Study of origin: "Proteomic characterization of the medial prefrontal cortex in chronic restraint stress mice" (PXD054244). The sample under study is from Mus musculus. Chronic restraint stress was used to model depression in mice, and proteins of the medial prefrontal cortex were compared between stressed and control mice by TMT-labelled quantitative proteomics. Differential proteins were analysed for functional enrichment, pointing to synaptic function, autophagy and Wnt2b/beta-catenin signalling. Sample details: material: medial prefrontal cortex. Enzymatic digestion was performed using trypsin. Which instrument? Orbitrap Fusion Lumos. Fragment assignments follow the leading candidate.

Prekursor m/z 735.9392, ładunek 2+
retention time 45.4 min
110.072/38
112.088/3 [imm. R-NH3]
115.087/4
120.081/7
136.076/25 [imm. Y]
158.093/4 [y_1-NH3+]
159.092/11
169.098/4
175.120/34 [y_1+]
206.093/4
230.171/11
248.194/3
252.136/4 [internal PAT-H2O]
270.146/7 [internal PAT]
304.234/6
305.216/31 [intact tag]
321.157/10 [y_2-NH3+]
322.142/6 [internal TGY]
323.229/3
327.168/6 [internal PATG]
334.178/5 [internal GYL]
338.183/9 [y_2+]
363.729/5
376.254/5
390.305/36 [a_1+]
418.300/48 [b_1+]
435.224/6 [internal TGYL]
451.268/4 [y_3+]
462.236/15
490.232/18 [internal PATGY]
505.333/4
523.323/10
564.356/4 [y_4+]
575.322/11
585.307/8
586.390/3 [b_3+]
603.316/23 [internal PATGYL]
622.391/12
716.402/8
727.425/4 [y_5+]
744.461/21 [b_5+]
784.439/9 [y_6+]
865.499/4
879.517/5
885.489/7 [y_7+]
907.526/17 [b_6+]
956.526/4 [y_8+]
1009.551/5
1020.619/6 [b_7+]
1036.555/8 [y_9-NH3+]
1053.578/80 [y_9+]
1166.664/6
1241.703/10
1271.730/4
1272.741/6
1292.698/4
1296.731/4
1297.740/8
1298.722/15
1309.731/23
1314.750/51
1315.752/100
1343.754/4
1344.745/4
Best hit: (+304.21)-LPATGYLIYR
Match confidence: 0.99
Other candidates: none in contention
Mods: a TMTpro tag on the N-terminus
Chemical formula: C64[13C]7H112N14[15N]2O17
Monoisotopic mass: 1469.8567 Da
Precursor error: +4.9 ppm
Matched intensity: 51%
Backbone bonds with an ion: 9 of 9
Taxon: Mus musculus
Precursor neutral mass: 1469.864 Da
Order taken from the database: none